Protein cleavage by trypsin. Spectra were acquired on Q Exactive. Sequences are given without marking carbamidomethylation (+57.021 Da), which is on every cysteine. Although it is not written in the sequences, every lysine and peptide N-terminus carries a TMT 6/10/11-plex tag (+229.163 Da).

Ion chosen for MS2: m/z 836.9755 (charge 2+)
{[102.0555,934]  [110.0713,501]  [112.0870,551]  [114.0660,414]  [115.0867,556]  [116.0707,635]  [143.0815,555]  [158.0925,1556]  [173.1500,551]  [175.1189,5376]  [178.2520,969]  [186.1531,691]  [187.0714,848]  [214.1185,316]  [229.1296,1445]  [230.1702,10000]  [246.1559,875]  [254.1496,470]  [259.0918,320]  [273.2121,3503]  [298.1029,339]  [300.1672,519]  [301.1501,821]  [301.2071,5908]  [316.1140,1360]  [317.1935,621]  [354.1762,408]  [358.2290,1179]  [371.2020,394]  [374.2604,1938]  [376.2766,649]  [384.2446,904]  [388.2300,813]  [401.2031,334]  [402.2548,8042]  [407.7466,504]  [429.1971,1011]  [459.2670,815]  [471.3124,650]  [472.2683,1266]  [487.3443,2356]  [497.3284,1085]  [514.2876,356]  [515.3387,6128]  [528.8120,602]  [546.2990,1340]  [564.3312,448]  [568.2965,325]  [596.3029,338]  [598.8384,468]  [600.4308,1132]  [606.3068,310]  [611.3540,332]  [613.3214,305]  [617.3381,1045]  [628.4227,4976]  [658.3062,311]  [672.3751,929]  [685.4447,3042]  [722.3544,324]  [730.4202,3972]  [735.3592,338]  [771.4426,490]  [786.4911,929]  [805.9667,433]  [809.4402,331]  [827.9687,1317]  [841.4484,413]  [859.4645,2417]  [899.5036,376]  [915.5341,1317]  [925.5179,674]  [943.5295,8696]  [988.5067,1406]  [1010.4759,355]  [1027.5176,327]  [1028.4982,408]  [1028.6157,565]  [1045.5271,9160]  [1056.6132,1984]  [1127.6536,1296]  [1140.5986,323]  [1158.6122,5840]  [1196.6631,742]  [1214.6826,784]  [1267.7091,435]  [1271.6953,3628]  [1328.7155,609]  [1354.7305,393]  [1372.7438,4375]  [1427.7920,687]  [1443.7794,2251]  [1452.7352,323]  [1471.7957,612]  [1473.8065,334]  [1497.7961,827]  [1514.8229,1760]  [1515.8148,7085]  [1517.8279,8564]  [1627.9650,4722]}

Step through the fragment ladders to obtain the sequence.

Since the precursor at m/z 836.9755 has charge 2+, its neutral mass is 1671.936 Da.

y ions: C-terminus first, starting mass water plus a proton (19.018):
y1 175.1189: +156.1011 = R
y2 246.1559: +71.0370 = A
y3 317.1935: +71.0376 = A
y4 388.2300: +71.0365 = A
y5 459.2670: +71.0370 = A
y6 546.2990: +87.0320 = S
y7 617.3381: +71.0391 = A
y8 730.4202: +113.0821 = L/I
y9 859.4645: +129.0443 = E
y10 988.5067: +129.0422 = E
y11 1045.5271: +57.0204 = G
y12 1158.6122: +113.0851 = L/I
y13 1271.6953: +113.0831 = L/I
y14 1372.7438: +101.0485 = T
Between the last y ion and the whole peptide (MH+): 300.20 = A with the terminal +229.16

b ladder, starting at 1.007 for a proton, read from the N-terminus:
b1 301.2071: +300.1998 = A with the terminal +229.16
b2 402.2548: +101.0477 = T
b3 515.3387: +113.0839 = L/I
b4 628.4227: +113.0840 = L/I
b5 685.4447: +57.0220 = G
b7 943.5295: +258.0848 = a mass that would fit E + E
b8 1056.6132: +113.0837 = L/I
b9 1127.6536: +71.0404 = A
b10 1214.6826: +87.0290 = S
b ion 1427.7920: +213.1094 = maybe G + R, or N + V; order not shown
From the last b ion to the whole peptide (MH+, less water): 227.14 = maybe A + R, or L/I + N, or Q + V; order not shown

The peptide assignment is ATLLGEELASAAAAR, for which the calculated mass is 1671.936 Da. The steps do not tell L from I, so the letters chosen there are not shown by the ladders.

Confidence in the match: very high, 99%
Explained peaks: 102.0555 [E immonium], 112.0870 [R-NH3 immonium], 115.0867 [internal AA-CO], 143.0815 [internal AA], 158.0925 [y1-NH3], 175.1189 [y1], 187.0714 [internal GE], 214.1185 [internal AAA], 229.1296 [y2-NH3], 230.1702 [whole tag], 246.1559 [y2], 259.0918 [internal EE], 273.2121 [a1], 298.1029 [internal GEE-H2O], 300.1672 [y3-NH3], 301.1501 [internal ASAA], 301.2071 [b1], 316.1140 [internal GEE], 317.1935 [y3], 371.2020 [y4-NH3], 374.2604 [a2], 384.2446 [b2-H2O], 388.2300 [y4], 401.2031 [internal ELAS], 402.2548 [b2], 429.1971 [internal LGEE], 459.2670 [y5], 487.3443 [a3], 497.3284 [b3-H2O], 515.3387 [b3], 546.2990 [y6], 600.4308 [a4], 617.3381 [y7], 628.4227 [b4], 685.4447 [b5], 730.4202 [y8], 827.9687 [p-H2O²⁺], 841.4484 [y9-H2O], 859.4645 [y9], 915.5341 [a7], 925.5179 [b7-H2O], 943.5295 [b7], 988.5067 [y10], 1027.5176 [y11-H2O], 1028.4982 [y11-NH3], 1028.6157 [a8], 1045.5271 [y11], 1056.6132 [b8], 1127.6536 [b9], 1140.5986 [y12-H2O], 1158.6122 [y12], 1196.6631 [b10-H2O], 1214.6826 [b10], 1267.7091 [b11-H2O], 1271.6953 [y13], 1354.7305 [y14-H2O], 1372.7438 [y14], 1427.7920 [b13]